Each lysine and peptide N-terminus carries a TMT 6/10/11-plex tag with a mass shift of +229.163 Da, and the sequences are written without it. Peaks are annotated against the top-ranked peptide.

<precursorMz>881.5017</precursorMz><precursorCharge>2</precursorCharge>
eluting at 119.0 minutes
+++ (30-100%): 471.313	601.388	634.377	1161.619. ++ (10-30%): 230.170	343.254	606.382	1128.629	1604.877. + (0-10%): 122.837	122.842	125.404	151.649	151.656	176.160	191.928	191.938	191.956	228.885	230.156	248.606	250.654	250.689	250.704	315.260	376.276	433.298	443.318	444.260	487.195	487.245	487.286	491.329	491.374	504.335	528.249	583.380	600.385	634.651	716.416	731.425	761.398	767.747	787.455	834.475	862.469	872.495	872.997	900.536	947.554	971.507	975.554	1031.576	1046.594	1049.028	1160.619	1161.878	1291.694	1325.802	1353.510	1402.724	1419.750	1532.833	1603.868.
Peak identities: 230.170 [tag ion] | 315.260 [a1+] | 343.254 [b1+] | 376.276 [y1+] | 433.298 [y2+] | 443.318 [a2+] | 471.313 [b2+] | 504.335 [y3+] | 528.249 [internal PMLAD] | 583.380 [y4-H2O+] | 601.388 [y4+] | 606.382 [a3+] | 634.377 [b3+] | 716.416 [y5+] | 731.425 [b4+] | 787.455 [y6+] | 834.475 [a5+] | 862.469 [b5+] | 872.495 [precursor-H2O++] | 872.997 [precursor-NH3++] | 900.536 [y7+] | 947.554 [a6+] | 975.554 [b6+] | 1031.576 [y8+] | 1046.594 [b7+] | 1128.629 [y9+] | 1161.619 [b8+] | 1291.694 [y10+] | 1402.724 [y11-NH3+] | 1419.750 [y11+]
Putative peptide: IQYPMLADPAGK
Conf.: high
PTMs: only the fixed ones
Molecular formula: C75[13C]8H134N16[15N]2O21S
Calculated monoisotopic mass: 1760.9901 Da
Bonds covered: 11 of 11
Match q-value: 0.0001
Measured neutral mass: 1760.989 Da

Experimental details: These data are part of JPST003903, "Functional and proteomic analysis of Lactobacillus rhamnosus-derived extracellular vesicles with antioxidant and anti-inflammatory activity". This one is from Lacticaseibacillus rhamnosus. The peptides come from proteins digested with trypsin. Fragmentation method: HCD.